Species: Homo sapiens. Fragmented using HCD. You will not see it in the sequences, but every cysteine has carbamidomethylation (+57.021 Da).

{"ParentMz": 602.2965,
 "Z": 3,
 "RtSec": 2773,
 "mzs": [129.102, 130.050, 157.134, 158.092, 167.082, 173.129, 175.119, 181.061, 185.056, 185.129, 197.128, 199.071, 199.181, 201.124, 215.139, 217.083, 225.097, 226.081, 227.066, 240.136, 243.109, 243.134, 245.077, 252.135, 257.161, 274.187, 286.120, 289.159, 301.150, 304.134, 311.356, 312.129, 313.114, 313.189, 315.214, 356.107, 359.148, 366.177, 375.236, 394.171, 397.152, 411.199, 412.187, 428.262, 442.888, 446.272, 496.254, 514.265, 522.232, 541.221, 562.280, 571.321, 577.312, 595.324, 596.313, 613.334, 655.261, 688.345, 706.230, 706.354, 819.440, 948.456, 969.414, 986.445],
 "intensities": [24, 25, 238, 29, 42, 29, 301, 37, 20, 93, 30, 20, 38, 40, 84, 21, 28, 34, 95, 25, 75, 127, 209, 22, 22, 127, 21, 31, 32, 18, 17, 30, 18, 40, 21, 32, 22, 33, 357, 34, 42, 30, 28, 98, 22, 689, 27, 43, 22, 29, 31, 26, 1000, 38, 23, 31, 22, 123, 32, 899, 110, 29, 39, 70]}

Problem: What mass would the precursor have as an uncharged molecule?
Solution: 1803.868 Da, the result of (m/z minus 1.00728) times 3.

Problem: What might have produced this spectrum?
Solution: AIQNSVEDELEMATVR [99%]

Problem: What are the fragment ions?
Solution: 157.13 a2, 158.09 y1-NH3, 173.13 int(TV-CO), 175.12 y1, 185.13 b2, 201.12 int(TV), 215.14 int(EL-CO), 217.08 int(ED-CO), 227.07 int(ED-H2O), 243.11 int(QN), 243.13 int(EL), 245.08 int(ED), 257.16 y2-NH3, 274.19 y2, 286.12 int(MAT-H2O), 289.16 y5^2, 301.15 int(NSV), 304.13 int(MAT), 313.19 b3, 375.24 y3, 428.26 y4-H2O, 446.27 y4, 496.25 b5-H2O, 514.27 b5, 577.31 y5, 595.32 b6-H2O, 613.33 b6, 688.35 y6-H2O, 706.35 y6, 819.44 y7, 969.41 b9-NH3, 986.45 b9